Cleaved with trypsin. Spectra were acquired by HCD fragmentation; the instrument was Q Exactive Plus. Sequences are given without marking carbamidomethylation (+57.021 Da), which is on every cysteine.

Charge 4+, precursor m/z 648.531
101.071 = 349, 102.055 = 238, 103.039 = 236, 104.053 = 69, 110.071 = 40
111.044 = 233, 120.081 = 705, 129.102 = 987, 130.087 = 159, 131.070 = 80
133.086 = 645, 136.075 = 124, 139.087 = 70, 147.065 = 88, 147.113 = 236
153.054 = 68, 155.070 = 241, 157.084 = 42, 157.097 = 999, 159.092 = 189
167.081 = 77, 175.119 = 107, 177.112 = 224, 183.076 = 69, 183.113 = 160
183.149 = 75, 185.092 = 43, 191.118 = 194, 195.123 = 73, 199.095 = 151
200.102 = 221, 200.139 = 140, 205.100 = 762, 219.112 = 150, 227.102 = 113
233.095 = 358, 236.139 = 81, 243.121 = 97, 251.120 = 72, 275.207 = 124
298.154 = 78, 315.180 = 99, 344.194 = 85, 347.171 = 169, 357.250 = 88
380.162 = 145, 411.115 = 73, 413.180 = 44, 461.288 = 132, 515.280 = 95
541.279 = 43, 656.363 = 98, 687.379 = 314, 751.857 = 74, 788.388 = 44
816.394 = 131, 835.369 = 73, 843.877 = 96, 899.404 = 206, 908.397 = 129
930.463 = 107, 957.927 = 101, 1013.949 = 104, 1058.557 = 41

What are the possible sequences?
{"TMFAQVES[Phospho]DDEEAKNEPEWKK": "99%"}

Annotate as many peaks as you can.
101.07 [immonium Q] | 102.06 [immonium E] | 104.05 [immonium M] | 120.08 [immonium F] | 129.10 [y1-H2O] | 130.09 [y1-NH3] | 147.11 [y1] | 159.09 [immonium W] | 205.10 [a2] | 233.10 [b2] | 275.21 [y2] | 344.19 [y5²⁺] | 347.17 [FAQ internal] | 380.16 [b3] | 413.18 [PEW internal] | 461.29 [y3] | 541.28 [PEWK internal] | 687.38 [y5] | 751.86 [y12²⁺] | 843.88 [y14-H3PO4²⁺] | 908.40 [y15-H3PO4²⁺] | 930.46 [y7] | 957.93 [y16-H3PO4²⁺] | 1058.56 [y8]